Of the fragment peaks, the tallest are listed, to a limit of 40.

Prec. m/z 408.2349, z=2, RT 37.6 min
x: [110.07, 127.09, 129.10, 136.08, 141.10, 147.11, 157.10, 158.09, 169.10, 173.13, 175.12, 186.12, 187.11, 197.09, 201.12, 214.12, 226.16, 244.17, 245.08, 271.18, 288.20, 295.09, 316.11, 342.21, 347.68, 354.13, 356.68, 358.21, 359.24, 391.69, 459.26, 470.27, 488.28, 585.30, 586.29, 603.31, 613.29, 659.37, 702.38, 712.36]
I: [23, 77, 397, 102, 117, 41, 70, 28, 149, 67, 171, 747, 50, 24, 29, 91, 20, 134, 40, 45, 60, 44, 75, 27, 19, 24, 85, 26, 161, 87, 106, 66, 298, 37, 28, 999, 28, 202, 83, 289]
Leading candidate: GVSITNPK
P(correct): 99%
Competing matches: none
Modifications: none
Calculated mass: 814.4549 Da
Mass error: +0.5 ppm
Explained intensity: 19%
Order not shown by the fragments: G1-V2, S3-I4
Fragment matches:
  129.10 a2
  147.11 y1
  157.10 b2
  226.16 y2-H2O
  244.17 y2
  358.21 y3
  459.26 y4
  659.37 y6

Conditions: The protein sample was treated with trypsin for digestion. Fragmentation type: HCD.